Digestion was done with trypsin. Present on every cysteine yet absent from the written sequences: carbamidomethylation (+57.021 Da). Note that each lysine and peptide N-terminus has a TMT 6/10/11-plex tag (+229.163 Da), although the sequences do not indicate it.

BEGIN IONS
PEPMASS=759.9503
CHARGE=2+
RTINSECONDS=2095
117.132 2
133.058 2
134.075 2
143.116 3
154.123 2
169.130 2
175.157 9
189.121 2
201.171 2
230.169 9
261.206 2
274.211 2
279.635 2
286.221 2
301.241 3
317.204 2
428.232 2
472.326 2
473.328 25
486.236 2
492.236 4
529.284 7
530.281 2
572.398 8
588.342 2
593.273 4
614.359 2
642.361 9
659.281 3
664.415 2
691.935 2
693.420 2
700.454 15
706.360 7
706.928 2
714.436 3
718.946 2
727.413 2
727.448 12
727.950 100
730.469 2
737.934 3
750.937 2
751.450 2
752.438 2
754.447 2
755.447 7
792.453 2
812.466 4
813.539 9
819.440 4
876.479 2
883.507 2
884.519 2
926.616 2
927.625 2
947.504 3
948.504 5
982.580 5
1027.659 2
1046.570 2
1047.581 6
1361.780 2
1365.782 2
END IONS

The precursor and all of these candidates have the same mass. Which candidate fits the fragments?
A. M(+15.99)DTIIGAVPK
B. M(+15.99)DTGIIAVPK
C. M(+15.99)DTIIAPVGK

Answer: A

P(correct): 99%
Peak labels: whole tag (230.169), b2-CH4SO (428.232), y2 (473.328), b2 (492.236), b3-CH4SO (529.284), y3 (572.398), b3 (593.273), b4-CH4SO (642.361), y5 (700.454), b4 (706.360), p-CH4SO 2+ (727.950), p-H2O 2+ (750.937), p-NH3 2+ (751.450), b5-CH4SO (755.447), b6-CH4SO (812.466), y6 (813.539), b5 (819.440), b6 (876.479), b7-CH4SO (883.507), b7-CH4SO M+1 (884.519), y7 (926.616), b7 (947.504), b8-CH4SO (982.580), y8 (1027.659), b8 (1046.570)